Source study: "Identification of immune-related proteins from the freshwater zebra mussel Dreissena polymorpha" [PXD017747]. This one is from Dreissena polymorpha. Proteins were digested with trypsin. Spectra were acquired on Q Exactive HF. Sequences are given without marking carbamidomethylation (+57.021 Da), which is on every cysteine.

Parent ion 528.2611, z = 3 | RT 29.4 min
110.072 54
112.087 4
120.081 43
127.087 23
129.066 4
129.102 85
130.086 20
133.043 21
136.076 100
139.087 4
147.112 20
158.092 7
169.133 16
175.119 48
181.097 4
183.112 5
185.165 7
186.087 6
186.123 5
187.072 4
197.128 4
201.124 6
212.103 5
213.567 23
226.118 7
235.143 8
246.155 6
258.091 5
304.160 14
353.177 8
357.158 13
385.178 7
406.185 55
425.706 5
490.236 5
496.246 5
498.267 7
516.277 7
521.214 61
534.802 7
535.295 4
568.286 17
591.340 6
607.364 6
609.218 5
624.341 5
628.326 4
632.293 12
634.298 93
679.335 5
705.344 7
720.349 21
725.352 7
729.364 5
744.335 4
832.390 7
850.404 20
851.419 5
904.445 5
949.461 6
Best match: KGQTTYNGVIDCAR [firm]
Modifications: only the fixed ones
Formula: C65H107N21O23S
Theoretical neutral mass: 1581.7569 Da
Precursor error: +2.9 ppm
Cleavages seen: 9 of 13
Source protein: EF-hand domain-containing protein (DPMN_031890, A0A9D4RIF1)
Species: Dreissena polymorpha
Observed mass: 1581.761 Da
Stretches of unproven order: K1-G2, Q3-T5, N7-G8
Assigned peaks:
immonium R-NH3: 112.087
immonium C(cam): 133.043
immonium Y: 136.076
y1-NH3+: 158.092
y1+: 175.119
int(GQ): 186.087
b2+: 186.123
y2+: 246.155
y3+: 406.185
b8++: 425.706
b5-H2O+: 498.267
b5+: 516.277
y4+: 521.214
y5+: 634.298
b6+: 679.335
b8-H2O+: 832.390
b8+: 850.404
b9+: 949.461